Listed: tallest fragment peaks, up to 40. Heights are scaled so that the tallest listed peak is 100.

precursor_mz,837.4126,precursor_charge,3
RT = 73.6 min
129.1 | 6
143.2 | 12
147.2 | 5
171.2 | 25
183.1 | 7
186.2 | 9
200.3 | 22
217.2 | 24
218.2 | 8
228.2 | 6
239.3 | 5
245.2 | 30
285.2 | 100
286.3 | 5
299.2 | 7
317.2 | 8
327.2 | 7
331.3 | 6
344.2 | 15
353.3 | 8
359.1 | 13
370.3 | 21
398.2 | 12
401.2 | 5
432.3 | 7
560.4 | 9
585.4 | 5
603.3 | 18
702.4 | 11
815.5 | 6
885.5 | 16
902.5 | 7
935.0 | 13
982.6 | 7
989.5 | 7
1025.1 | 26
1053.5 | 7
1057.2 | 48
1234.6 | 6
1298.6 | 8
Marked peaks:
129.1,y1-H2O
143.2,a2
147.2,y1
171.2,b2
200.3,y2-H2O
285.2,b3
299.2,y3-H2O
317.2,y3
370.3,a4
398.2,b4
432.3,y4
560.4,y5
885.5,b9
935.0,y18++
1053.5,y9
1057.2,y20++
1298.6,y12
Best match: VANLPFVGSDVLSSAAC[Carbamidomethyl]M[Oxidation]DKDVAK
P(correct): 99%
PTMs: carbamidomethylation on C17 and oxidation on M18; Theoretical neutral mass: 2509.2193 Da; Share of listed intensity explained: 57%; Backbone bonds with an ion: 11 of 23; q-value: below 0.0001; Order not shown by the fragments: V1-A2, P5-F6, V7-S9, D10-L12, S13-A15, A16-D19, V22-A23

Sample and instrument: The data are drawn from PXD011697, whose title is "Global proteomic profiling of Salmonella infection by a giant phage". Sample details: organism: Salmonella enterica serovar Typhimurium; material: cells; medium: M9CA medium with glucose. The peptides result from digestion with trypsin. Analysis was carried out on Orbitrap Fusion Lumos. Expect fragment mass errors of up to 0.5 m/z.